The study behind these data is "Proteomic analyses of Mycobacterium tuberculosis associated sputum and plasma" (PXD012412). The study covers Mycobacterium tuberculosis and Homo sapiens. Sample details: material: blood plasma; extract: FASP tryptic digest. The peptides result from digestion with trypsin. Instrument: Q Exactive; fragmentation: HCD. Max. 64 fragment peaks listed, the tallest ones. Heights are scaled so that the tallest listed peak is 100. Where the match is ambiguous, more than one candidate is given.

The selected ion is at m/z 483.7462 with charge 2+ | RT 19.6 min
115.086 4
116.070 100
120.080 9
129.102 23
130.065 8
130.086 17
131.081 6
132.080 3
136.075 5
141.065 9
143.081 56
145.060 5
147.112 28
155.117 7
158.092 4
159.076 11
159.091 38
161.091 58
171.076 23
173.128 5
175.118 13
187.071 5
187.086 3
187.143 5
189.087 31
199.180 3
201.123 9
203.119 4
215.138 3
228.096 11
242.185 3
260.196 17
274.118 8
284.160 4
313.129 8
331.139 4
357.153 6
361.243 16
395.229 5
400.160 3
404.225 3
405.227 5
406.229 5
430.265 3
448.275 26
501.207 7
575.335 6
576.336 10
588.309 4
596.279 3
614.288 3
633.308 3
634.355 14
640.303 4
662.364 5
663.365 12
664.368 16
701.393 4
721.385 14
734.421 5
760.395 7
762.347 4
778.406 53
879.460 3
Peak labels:
147.112  y1 +K
260.196  y2 +L
361.243  y3 +T
448.275  y4 +S
634.355  y5 +W
721.385  y6 +S
778.406  y7 +G
879.460  y8 +T
189.087  b2 +ST
129.102  y1-H2O
130.086  y1-NH3
242.185  y2-H2O
430.265  y4-H2O
760.395  y7-H2O
171.076  b2-H2O
228.096  b3-H2O
501.207  b5-H2O
161.091  a2
131.081  int. TG-CO
141.065  int. TG-H2O
145.060  int. GS
159.076  int. TG
187.143  int. TL-CO
215.138  int. TL
274.118  int. SW
313.129  int. GSW-H2O
331.139  int. GSW
159.091  W immonium
Best match: STGSWSTLK
Assignment confidence: 99%
Other contenders: n/a
PTMs: none | Molecular formula: C42H67N11O15 | Calculated mass: 965.4818 Da | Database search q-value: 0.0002 | Protein's organism: Homo sapiens | Measured neutral mass: 965.478 Da | Order not fixed by the main ion series: none